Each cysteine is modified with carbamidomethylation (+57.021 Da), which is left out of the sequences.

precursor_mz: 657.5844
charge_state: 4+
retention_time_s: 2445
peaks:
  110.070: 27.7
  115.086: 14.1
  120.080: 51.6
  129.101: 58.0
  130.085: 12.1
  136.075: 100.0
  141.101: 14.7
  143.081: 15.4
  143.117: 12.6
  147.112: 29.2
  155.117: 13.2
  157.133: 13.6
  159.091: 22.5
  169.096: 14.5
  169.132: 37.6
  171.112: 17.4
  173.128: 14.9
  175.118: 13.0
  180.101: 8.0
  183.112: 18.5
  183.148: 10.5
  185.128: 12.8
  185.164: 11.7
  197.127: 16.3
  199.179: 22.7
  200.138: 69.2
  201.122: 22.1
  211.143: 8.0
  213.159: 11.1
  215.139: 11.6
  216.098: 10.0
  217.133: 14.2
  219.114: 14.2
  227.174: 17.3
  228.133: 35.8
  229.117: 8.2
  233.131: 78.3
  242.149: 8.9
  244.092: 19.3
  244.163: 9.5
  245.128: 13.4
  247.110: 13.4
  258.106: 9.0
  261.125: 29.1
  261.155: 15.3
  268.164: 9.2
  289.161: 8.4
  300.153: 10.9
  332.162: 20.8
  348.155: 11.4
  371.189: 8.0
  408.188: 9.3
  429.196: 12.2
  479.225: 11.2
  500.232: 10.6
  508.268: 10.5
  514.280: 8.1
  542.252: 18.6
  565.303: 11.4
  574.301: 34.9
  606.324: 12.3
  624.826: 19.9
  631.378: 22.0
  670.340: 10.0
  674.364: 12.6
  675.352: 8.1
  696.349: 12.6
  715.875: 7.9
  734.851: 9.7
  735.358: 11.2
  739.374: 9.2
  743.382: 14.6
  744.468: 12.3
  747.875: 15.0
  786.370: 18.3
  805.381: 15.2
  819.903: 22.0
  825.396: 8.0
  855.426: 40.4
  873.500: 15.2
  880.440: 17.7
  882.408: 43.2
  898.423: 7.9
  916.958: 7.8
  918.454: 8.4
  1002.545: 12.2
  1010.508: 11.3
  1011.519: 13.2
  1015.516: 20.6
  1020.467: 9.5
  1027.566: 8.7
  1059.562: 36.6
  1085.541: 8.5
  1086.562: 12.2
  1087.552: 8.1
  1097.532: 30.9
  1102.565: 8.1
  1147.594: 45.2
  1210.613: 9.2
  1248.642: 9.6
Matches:
1. NLDQAPFYAIM(ox)VTPAVHHTMGGIK (almost certain)
Modified residues: oxidation on M11
Formula: C118H183N31O33S2
Error: +1.9 ppm
Matched intensity: 37%
Bonds covered: 12 of 23
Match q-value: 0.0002
Measured neutral mass: 2626.308 Da
Order taken from the database: N1-L2, D3-A5, P6-F7, Y8-A9, P14-V16, T19-I23
Explained peaks:
110.070 imm H
120.080 imm F
129.101 y_1-18
130.085 y_1-17
136.075 imm Y
147.112 y_1
200.138 a_2
228.133 b_2
268.164 PAV internal
348.155 M(ox)VT internal
408.188 PFY internal
479.225 APFY internal
542.252 b_5
565.303 y_11-18^2
574.301 y_11^2
606.324 y_6
624.826 y_12^2
674.364 y_13^2
715.875 y_14-64^2
743.382 y_7
747.875 y_14^2
786.370 b_7
880.440 y_8
1020.467 b_9
1147.594 y_11
1248.642 y_12
Probably co-isolated: M(ox)IAGLEEISKGEMYIGGR [z=3] - y_1 175.118, b_2 261.125, y_3 289.161, b_3 332.162, y_6 696.349, y_8 882.408, y_9 1010.508, y_10 1097.532, y_11 1210.613

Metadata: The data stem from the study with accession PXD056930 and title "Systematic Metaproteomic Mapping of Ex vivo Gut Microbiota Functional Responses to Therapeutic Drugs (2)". Sample conditions: organism: human gut metagenome; material: feces (ex vivo cultured gut microbiota). Protein cleavage by trypsin. Peptides were fragmented with HCD and the spectra were recorded on Orbitrap Exploris 480.